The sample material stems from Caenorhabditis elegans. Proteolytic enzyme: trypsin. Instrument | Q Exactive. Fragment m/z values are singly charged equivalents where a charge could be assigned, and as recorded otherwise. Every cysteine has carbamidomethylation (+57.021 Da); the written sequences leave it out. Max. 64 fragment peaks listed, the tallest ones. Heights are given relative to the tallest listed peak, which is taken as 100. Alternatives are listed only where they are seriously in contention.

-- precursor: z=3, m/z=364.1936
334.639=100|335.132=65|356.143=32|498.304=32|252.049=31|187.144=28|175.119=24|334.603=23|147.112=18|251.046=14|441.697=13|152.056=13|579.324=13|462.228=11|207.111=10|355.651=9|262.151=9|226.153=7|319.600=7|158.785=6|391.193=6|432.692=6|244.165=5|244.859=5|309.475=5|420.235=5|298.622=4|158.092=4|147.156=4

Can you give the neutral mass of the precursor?
Subtract 1.00728 from the m/z and multiply the result by 3: 1089.559 Da.

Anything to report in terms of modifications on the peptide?
None.

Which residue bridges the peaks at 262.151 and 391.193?
A difference of 129.042 is observed; it matches glutamate (E), residue mass 129.043.

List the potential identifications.
LRLDMAESR, probability 0.99

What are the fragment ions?
y1-NH3	158.092
y1	175.119
y2	262.151
y3	391.193
y4	462.228
b4	498.304

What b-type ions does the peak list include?
b4.

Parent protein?
Dynactin subunit 1 (dnc-1, E2JKZ0), residues 1082 to 1090.

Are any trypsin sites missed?
1, after R2.